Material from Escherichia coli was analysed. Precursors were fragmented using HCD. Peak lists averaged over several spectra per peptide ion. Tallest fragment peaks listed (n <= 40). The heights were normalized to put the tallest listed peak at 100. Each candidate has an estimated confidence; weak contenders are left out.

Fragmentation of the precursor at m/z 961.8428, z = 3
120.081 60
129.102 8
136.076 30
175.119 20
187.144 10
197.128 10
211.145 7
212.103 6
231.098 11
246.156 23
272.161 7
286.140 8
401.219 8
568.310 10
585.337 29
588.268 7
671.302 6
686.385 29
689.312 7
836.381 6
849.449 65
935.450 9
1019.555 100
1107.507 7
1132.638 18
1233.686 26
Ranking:
#1 TETQQTFVN[Deamidated]GLLGFITLGIYTPLEAR: almost certain
Modifications: deamidation on N9
Calculated mass: 2882.5066 Da
Bond coverage: 14 of 25
Organism: Escherichia coli
Order not fixed by the main ion series: T1-E2, T3-Q5, N9-G10, L11-I15, G18-I19, P22-E24
Explained peaks:
120.081	imm F
136.076	imm Y
175.119	y1+
211.145	PL internal
231.098	b2+
246.156	y2+
272.161	TLG internal
286.140	N[Deamidated]GL internal
568.310	y5-NH3+
585.337	y5+
588.268	b5+
671.302	b6-H2O+
686.385	y6+
689.312	b6+
836.381	b7+
849.449	y7+
935.450	b8+
1019.555	y9+
1107.507	b10+
1132.638	y10+
1233.686	y11+